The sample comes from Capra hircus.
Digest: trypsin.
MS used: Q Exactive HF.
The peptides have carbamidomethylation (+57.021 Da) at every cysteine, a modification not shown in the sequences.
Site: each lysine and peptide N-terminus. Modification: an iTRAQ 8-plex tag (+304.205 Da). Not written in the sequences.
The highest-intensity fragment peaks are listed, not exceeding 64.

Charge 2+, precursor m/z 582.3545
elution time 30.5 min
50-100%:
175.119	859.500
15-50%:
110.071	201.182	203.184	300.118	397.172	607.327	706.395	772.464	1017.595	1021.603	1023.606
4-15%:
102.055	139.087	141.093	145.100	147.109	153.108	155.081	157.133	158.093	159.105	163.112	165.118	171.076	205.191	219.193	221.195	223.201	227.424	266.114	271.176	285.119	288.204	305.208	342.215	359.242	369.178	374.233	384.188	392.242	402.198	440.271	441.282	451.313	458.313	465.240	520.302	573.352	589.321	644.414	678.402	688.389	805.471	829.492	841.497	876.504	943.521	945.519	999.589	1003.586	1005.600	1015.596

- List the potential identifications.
    SGASVVAIR, very high

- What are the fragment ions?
  y1-NH3 at 158.093, y1 at 175.119, y2-NH3 at 271.176, y2 at 288.204, y3-NH3 at 342.215, y3 at 359.242, b1 at 392.242, y4-NH3 at 441.282, y4 at 458.313, b3 at 520.302, precursor-H2O(2+) at 573.352, b4-H2O at 589.321, b4 at 607.327, y6 at 644.414, a5 at 678.402, b5-H2O at 688.389, b5 at 706.395, y8 at 772.464, b6 at 805.471, b7 at 876.504

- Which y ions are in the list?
  y1, y2, y3, y4, y6 and y8.

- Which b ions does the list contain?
  b1, b3, b4, b5, b6 and b7.

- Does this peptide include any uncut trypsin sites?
  No, none.